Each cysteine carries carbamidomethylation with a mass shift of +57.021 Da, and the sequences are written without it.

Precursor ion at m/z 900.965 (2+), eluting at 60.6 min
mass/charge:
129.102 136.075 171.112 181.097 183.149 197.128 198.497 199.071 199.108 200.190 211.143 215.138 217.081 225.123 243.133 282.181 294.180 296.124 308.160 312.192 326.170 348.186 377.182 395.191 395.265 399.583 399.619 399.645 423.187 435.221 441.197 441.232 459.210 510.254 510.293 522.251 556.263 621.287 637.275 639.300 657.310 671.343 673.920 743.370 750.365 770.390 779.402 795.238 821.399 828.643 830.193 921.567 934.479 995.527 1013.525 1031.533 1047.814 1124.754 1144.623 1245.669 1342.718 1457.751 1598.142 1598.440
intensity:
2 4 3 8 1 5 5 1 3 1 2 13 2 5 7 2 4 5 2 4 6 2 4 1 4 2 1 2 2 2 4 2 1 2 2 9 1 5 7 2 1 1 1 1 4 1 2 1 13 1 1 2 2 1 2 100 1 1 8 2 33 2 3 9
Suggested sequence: ELTDPTLPIAIDSSSNK (almost certain, 99%)
Molecular formula: C77H129N19O30; Species: Schistosoma mansoni; Precursor neutral mass: 1799.915 Da; Order not fixed by the main ion series: E1-L2, S15-K17
Explained peaks: 129.102 -> y1-H2O+ | 171.112 -> int. PT-CO | 181.097 -> int. PT-H2O | 183.149 -> int. LP-CO | 199.071 -> int. TD-H2O | 199.108 -> int. PT | 211.143 -> int. LP | 215.138 -> a2+ | 217.081 -> int. TD | 225.123 -> b2-H2O+ | 243.133 -> b2+ | 282.181 -> int. PIA | 294.180 -> int. PTL-H2O | 312.192 -> int. PTL | 326.170 -> b3-H2O+ | 348.186 -> y3+ | 395.265 -> int. LPIA | 435.221 -> y4+ | 441.197 -> b4-H2O+ | 459.210 -> b4+ | 510.293 -> int. PIAID | 522.251 -> y5+ | 556.263 -> b5+ | 637.275 -> y6+ | 639.300 -> b6-H2O+ | 657.310 -> b6+ | 750.365 -> y7+ | 770.390 -> b7+ | 821.399 -> y8+ | 934.479 -> y9+ | 1013.525 -> y10-H2O+ | 1031.533 -> y10+ | 1144.623 -> y11+ | 1245.669 -> y12+ | 1342.718 -> y13+ | 1457.751 -> y14+

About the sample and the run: The sample derives from Schistosoma mansoni. The sample: material: esophageal fragment of adult worm; time: adult, 45 days after mouse infection. Digestion protease: trypsin. The instrument in this experiment was Q Exactive HF.